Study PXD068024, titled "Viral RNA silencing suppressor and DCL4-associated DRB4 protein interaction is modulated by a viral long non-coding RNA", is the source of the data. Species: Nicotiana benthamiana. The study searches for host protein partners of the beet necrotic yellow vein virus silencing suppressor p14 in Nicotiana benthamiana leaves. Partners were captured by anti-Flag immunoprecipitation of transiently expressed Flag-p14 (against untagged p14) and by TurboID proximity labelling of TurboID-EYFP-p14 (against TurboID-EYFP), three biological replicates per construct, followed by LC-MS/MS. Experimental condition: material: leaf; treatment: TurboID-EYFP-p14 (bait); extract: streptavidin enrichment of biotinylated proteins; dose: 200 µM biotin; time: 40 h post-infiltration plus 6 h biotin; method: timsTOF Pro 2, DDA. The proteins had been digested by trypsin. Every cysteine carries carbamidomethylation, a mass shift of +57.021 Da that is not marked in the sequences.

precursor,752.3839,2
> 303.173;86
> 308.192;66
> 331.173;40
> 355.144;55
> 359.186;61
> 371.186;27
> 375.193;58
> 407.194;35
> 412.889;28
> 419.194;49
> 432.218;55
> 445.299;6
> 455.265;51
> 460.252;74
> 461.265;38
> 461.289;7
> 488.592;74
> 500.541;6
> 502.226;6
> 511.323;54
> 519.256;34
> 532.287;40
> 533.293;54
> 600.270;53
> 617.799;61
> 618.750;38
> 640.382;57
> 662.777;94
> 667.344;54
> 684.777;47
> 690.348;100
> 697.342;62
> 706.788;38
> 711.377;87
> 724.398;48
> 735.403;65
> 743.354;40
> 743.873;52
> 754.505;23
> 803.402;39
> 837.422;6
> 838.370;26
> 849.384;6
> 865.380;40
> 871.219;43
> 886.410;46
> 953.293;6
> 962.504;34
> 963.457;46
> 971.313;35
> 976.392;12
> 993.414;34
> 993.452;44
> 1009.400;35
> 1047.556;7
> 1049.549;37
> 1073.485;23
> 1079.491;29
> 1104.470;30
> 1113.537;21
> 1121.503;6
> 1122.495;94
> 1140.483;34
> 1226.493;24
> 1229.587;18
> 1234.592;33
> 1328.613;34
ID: VGLIQQNMTSEQR (confidence 99%)
Modified residues: none
Molecular formula: C61H106N20O22S
Theoretical neutral mass: 1502.7511 Da
Explained intensity: 21%
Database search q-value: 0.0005
Stretches of unproven order: V1-L3, N7-T9, Q12-R13
Interpreted peaks: 303.17 y2 | 432.22 y3 | 519.26 y4 | 865.38 y7 | 993.45 y8 | 1121.50 y9 | 1234.59 y10 | 617.80 y10 2+ | 511.32 b5 | 502.23 y4-NH3 | 1104.47 y9-NH3 | 735.40 b7-H2O | 743.87 precursor-NH3 2+